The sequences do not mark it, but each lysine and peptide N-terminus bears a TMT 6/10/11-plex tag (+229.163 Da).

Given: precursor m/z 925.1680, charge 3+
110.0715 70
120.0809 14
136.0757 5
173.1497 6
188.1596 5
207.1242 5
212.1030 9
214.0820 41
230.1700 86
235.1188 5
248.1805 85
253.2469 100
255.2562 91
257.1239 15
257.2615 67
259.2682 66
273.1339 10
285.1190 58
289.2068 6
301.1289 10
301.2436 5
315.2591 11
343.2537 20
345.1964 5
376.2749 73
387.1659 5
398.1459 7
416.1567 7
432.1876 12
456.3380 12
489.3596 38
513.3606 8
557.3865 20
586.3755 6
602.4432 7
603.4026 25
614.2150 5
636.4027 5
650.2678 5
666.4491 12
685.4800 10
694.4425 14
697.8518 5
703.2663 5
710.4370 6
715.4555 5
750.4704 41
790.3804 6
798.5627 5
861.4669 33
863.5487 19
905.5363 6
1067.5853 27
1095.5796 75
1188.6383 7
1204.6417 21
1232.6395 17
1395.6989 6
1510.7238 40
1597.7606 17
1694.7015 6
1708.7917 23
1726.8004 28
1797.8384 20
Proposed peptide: ANAFLS[+27.9949]PHHYDSEAILFNIK
Estimated probability: 0.80
Lower-ranked matches: none found
Measured neutral mass: 2772.482 Da
Matched peaks: 110.0715 -> H immonium | 120.0809 -> F immonium | 136.0757 -> Y immonium | 230.1700 -> cleaved tag | 376.2749 -> y1 | 416.1567 -> int(HYD) | 489.3596 -> y2 | 586.3755 -> y3-NH3 | 603.4026 -> y3 | 650.2678 -> int(PHHYD) | 750.4704 -> y4 | 790.3804 -> b12-H2O++ | 861.4669 -> b6 | 863.5487 -> y5 | 1067.5853 -> a8 | 1095.5796 -> b8 | 1204.6417 -> a9 | 1232.6395 -> b9 | 1395.6989 -> b10 | 1510.7238 -> b11 | 1597.7606 -> b12 | 1708.7917 -> b13-H2O | 1726.8004 -> b13 | 1797.8384 -> b14

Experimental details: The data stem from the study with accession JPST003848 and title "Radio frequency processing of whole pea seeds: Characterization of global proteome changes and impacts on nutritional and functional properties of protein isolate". Organism: Lathyrus oleraceus subsp. oleraceus. Recorded for this sample: material: seed protein isolate. The enzyme used for digestion was trypsin. The measurements were made on Q Exactive.